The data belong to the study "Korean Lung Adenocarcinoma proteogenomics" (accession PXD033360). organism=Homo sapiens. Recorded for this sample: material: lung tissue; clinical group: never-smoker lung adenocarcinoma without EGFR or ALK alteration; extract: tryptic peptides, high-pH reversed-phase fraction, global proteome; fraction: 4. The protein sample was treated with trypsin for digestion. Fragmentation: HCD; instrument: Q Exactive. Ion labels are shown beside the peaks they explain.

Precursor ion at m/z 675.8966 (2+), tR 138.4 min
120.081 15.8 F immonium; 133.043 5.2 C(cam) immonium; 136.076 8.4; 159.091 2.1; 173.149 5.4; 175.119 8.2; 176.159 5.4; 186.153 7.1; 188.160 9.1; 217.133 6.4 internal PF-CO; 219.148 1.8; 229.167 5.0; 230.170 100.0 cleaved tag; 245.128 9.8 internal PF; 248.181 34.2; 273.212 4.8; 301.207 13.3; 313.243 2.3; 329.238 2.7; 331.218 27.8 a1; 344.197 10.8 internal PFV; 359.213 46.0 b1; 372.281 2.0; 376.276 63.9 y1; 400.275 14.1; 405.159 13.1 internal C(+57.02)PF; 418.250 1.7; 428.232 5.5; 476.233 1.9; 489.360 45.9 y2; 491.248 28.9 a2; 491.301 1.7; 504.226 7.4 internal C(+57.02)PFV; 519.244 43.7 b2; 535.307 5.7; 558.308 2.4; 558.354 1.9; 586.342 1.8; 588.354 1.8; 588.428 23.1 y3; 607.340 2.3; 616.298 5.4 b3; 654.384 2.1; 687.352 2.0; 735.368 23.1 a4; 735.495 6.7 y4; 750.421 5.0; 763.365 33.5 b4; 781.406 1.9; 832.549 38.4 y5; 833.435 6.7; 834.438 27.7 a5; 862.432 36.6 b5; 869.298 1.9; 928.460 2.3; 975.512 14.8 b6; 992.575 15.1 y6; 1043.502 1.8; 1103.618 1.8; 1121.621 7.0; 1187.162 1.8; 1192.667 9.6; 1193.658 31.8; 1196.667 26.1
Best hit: (+229.16)-EC(+57.02)PFVIK(+229.16)
How sure: 0.99
Calculated monoisotopic mass: 1349.7783 Da | Backbone bonds with an ion: 6 of 6 | Protein: E3 ubiquitin-protein ligase HUWE1 (HUWE1, Q7Z6Z7) | Residues: 470-476 | Observed mass: 1349.779 Da